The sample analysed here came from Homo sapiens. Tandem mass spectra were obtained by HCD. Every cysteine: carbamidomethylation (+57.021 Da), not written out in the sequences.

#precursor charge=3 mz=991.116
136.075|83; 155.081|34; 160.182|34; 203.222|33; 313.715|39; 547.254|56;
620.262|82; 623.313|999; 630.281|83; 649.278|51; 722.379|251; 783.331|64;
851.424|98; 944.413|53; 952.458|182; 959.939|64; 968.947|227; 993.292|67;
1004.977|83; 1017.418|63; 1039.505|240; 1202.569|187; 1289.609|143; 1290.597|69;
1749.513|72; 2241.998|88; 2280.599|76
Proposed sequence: TASYSGAYYAPGYTQTSYSTEVPSTYR
Confidence: 0.90
Calculated mass: 2970.3196 Da
Residues the ladder does not order: T1-A10, P11-T16, P23-R27
Fragment assignments:
623.313: y5
722.379: y6
851.424: y7
952.458: y8
1039.505: y9
1202.569: y10
1289.609: y11
968.947: y17++
959.939: y17-H2O++
155.081: b2-H2O
620.262: b7-H2O
783.331: b8-H2O
1017.418: b10-H2O
547.254: int PGYTQ
136.075: immonium Y